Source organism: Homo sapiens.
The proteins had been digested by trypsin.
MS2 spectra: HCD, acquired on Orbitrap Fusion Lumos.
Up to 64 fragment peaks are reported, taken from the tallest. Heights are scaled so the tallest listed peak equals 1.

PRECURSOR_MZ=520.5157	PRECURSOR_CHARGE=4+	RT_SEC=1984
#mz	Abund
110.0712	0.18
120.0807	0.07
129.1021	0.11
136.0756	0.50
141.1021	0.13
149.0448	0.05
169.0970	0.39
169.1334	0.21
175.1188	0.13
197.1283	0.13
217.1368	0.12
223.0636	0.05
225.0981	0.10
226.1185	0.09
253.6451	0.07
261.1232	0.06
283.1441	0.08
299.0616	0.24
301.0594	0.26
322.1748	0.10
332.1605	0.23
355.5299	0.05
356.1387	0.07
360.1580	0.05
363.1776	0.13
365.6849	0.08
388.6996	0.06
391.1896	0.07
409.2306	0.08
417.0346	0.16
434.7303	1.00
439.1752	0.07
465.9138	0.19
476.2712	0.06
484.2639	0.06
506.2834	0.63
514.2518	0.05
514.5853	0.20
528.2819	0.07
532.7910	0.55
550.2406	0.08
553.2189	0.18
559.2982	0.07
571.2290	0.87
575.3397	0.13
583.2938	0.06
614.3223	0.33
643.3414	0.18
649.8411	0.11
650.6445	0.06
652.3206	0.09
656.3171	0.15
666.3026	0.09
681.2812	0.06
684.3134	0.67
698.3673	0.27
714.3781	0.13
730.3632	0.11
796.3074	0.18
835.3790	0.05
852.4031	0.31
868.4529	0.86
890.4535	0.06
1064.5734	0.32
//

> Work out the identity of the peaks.
175.1188  y1 +R
409.2306  y3 +PH
506.2834  y4 +P
253.6451  y4++
643.3414  y5 +H
322.1748  y5++
868.4529  y7 +PQ
434.7303  y7++
484.2639  y8++ +V
1064.5734  y9 +P
532.7910  y9++
355.5299  y9+++
614.3223  y10++ +Y
649.8411  y11++ +A
698.3673  y12++ +P
465.9138  y12+++
225.0981  b2 +HS
356.1387  b3 +M
571.2290  b5 +TN
684.3134  b6 +L
391.1896  b7++ +P
852.4031  b8 +A
439.1752  b4-H2O
553.2189  b5-H2O
666.3026  b6-H2O
835.3790  b8-NH3
656.3171  a6
141.1021  internal PA-CO
169.0970  internal PA
169.1334  internal PV-CO
197.1283  internal PV
226.1185  internal PQ
261.1232  internal YP
332.1605  internal PAY
363.1776  internal PQH
528.2819  internal PAYPV
559.2982  internal PVPQH
110.0712  H immonium
136.0756  Y immonium

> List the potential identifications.
HSMTNLPAYPVPQHPPHR
Assignment confidence: almost certain, 99%

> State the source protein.
Probable E3 ubiquitin-protein ligase DTX2 (DTX2, Q86UW9), residues 216 to 233.

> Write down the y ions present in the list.
y1, y3, y4, y5, y7, y8, y9, y10, y11 and y12.

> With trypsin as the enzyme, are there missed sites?
It has none.